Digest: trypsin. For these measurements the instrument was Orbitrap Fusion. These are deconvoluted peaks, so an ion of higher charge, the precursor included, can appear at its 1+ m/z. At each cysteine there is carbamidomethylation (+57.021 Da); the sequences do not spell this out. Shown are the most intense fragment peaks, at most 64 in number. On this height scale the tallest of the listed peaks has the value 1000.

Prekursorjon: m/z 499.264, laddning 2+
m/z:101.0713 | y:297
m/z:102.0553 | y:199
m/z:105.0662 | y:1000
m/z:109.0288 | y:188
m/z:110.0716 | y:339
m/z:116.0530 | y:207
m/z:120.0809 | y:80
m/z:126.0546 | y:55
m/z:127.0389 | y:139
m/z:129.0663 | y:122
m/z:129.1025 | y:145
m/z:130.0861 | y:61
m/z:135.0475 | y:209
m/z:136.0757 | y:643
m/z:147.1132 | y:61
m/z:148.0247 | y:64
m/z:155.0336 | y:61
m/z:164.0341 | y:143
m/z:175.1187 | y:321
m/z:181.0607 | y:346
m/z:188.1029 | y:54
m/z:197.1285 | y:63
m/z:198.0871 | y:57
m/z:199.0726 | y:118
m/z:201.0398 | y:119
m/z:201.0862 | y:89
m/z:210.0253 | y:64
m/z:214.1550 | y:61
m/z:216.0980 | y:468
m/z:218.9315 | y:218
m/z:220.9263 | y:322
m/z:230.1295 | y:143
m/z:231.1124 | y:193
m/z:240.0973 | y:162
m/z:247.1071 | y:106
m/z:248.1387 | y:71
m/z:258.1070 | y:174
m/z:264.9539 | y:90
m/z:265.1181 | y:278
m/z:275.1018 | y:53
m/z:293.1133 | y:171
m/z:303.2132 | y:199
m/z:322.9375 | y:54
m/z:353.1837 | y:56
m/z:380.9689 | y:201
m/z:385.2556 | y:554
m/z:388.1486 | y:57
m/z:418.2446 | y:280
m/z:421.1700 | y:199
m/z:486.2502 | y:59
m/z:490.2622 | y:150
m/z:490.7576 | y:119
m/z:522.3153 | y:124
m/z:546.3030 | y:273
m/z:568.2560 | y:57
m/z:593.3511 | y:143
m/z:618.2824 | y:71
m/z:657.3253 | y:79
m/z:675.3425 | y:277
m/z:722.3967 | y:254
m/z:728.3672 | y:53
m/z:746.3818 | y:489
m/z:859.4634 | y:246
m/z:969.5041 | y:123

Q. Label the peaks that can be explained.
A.
175.12 y1 +R
385.26 y3 +PL
522.32 y4 +H
593.35 y5 +A
722.40 y6 +E
353.18 y6-NH3²⁺
388.15 b3-NH3
101.07 a1
248.14 a2
490.26 p-H2O²⁺
102.06 immonium E
110.07 immonium H
120.08 immonium F

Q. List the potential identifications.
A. QFEAHPLR, probability 99%

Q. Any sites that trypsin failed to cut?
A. None present.